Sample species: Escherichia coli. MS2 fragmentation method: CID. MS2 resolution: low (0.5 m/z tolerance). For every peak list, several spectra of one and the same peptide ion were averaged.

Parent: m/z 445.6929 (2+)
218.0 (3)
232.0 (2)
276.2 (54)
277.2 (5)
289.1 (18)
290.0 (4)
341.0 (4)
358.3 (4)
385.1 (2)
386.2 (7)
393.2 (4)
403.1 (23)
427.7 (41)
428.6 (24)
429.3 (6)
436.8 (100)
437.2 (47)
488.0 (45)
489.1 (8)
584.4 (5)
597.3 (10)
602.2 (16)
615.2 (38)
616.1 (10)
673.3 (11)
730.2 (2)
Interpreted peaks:
276.2	y2
602.2	y5
673.3	y6
218.0	b2
289.1	b3
403.1	b4
615.2	b6
385.1	b4-H2O
386.2	b4-NH3
597.3	b6-H2O
436.8	prec-H2O²⁺
616.1	b6 isotope
Candidates, best first:
- C(cam)GANPDTR, probability 99%
Formula: C33H55N13O14S; Theoretical neutral mass: 889.3712 Da; From protein: Phosphoenolpyruvate carboxykinase (ATP) (pckA, P22259); Protein positions: 125-132; Protein's organism: Escherichia coli; Order not shown by the fragments: C1-G2, P5-D6, T7-R8